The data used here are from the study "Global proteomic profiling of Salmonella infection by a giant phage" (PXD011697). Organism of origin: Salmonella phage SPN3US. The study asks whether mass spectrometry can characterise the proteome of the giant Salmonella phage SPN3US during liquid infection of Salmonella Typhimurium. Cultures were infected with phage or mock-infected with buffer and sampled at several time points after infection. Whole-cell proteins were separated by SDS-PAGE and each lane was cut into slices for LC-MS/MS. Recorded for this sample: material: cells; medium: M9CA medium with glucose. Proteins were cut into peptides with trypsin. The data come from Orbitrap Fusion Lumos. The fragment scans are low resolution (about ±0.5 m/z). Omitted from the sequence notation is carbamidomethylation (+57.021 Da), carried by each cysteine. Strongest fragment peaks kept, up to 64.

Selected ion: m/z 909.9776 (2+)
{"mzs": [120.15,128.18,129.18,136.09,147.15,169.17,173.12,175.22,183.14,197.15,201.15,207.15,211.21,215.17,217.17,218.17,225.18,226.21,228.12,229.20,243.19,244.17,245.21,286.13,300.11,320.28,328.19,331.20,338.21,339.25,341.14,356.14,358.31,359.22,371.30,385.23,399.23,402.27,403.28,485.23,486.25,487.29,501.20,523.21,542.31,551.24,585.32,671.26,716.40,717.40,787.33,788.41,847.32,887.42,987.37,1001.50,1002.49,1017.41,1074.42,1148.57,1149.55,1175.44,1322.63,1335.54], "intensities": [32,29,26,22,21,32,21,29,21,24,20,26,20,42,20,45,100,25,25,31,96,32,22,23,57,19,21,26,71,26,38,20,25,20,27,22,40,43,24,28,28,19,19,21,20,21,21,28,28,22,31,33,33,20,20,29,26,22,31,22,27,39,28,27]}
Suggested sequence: [Acetyl]-LSIEGEFDVANSIAIAK - 90%
Mods: acetylation on the N-terminus; Molecular formula: C81H131N19O28; Calculated mass: 1817.9411 Da; Error: -0.2 ppm; Matched intensity: 43%; Bonds covered: 12 of 16; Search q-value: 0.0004; Source protein: Uncharacterized protein (SPN3US_0053, G5DEE6); Stretches of unproven order: L1-S2, D8-V9, N11-I13
Assignments: 120.15 [imm(F)]; 128.18 [a1]; 147.15 [y1]; 201.15 [y2-NH3]; 215.17 [a2]; 218.17 [y2]; 225.18 [b2-H2O]; 243.19 [b2]; 328.19 [a3]; 331.20 [y3]; 338.21 [b3-H2O]; 356.14 [b3]; 385.23 [y4-NH3 or y8-H2O++]; 402.27 [y4]; 485.23 [b4]; 501.20 [y10++]; 542.31 [b5]; 585.32 [y6-NH3]; 671.26 [b6]; 716.40 [y7]; 787.33 [y8]; 1001.50 [y10]; 1148.57 [y11]